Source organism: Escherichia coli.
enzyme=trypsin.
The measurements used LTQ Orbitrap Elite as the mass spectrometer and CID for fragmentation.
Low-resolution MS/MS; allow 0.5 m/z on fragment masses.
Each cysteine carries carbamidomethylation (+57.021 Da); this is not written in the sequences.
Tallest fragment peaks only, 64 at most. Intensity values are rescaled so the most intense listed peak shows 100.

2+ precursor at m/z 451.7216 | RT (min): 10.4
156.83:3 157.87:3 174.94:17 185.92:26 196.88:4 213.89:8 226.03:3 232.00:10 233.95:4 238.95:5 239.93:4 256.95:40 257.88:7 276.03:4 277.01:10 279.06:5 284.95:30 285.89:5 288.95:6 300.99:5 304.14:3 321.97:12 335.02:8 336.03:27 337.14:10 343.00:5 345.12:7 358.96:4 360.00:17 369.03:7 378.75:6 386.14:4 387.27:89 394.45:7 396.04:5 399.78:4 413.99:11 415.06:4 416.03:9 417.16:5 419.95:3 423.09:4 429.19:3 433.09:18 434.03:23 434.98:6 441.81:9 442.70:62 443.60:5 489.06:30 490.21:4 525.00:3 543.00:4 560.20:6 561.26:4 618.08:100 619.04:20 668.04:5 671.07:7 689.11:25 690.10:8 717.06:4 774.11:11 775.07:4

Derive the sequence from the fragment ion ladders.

Precursor at m/z 451.7216 and 2+, hence neutral mass 901.429 Da.

Starting from water plus a proton (19.018), the y series reads from the C-terminus:
y1 174.94: +155.92 = R
y2 232.00: +57.06 = G
y3 360.00: +128.00 = K/Q
y4 489.06: +129.06 = E
y5 618.08: +129.02 = E
y? 774.11: +156.03 = possibly R, or G + V
Difference between MH+ and the last y ion: 128.33 = possibly K/Q, or A + G

b-ion ladder, read starting at the N-terminus, from a single proton (1.007):
b? 185.92: +184.91 = possibly A + N, or G + K/Q
b? 284.95: +99.03 = V
b? 413.99: +129.04 = E
b? 543.00: +129.01 = E
b? 671.07: +128.07 = K/Q
Last b ion to whole peptide (MH+, less water): 213.36 = possibly G + R, or N + V

Across the two ladders, b 185.92 to the complement of y 774.11: 56.59 = G

What the steps support is [128.33 Da]GVEE(K/Q)GR; they leave the rest open.

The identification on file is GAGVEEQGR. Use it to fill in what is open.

GA accounts for the 128.33 gap (calc. 128.059).
Calculated mass 901.425 Da; observed 901.429 Da.

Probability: 0.99
Explained peaks:
174.94	y1 +R
232.00	y2 +G
360.00	y3 +Q
489.06	y4 +E
618.08	y5 +E
774.11	y7 +GV
387.27	y7++
185.92	b3 +GAG
284.95	b4 +V
413.99	b5 +E
543.00	b6 +E
671.07	b7 +Q
343.00	y3-NH3
396.04	b5-H2O
525.00	b6-H2O
256.95	a4
442.70	parent-H2O++
415.06	b5 isotope
490.21	y4 isotope
619.04	y5 isotope
775.07	y7 isotope